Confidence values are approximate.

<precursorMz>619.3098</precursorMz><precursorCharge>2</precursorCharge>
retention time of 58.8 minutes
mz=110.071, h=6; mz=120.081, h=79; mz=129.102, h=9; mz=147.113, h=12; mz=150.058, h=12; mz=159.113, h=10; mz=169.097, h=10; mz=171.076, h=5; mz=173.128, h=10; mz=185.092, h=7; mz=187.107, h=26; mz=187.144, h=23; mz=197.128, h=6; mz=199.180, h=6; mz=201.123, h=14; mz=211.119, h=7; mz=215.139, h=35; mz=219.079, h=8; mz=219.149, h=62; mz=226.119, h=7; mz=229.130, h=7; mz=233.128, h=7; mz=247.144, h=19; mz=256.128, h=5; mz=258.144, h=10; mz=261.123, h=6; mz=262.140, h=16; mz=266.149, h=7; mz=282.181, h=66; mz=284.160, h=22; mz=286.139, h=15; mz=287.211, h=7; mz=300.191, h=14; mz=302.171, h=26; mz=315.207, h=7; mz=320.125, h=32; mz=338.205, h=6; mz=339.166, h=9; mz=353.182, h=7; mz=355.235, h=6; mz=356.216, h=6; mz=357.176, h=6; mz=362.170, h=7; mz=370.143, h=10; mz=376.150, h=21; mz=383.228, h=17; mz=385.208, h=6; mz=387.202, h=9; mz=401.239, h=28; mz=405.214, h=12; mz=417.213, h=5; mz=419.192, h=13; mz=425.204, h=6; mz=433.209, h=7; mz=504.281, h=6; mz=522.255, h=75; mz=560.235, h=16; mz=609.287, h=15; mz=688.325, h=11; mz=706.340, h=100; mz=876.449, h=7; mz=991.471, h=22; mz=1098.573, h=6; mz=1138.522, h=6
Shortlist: {"VFDGIPSPYDK": "firm"}
Molecular formula: C58H84N12O18
Monoisotopic mass: 1236.6027 Da
Mass error: +1.9 ppm
Intensity explained: 53%
Cleavages seen: 9 of 10
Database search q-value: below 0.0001
Organism: Drosophila melanogaster
Fragment matches:
120.08 → imm F
129.10 → y1-H2O
147.11 → y1
185.09 → internal PS
219.15 → a2
233.13 → internal PY-CO
247.14 → b2
261.12 → internal PY
262.14 → y2
286.14 → internal DGI
320.13 → internal FDG
362.17 → b3
376.15 → internal PYD
419.19 → b4
425.20 → y3
433.21 → internal FDGI
522.26 → y4
560.24 → internal PSPYD
609.29 → y5
688.33 → y6-H2O
706.34 → y6
876.45 → y8
991.47 → y9

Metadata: Sample species: Drosophila melanogaster. The digestion used trypsin. Run on Q Exactive, fragmented with HCD.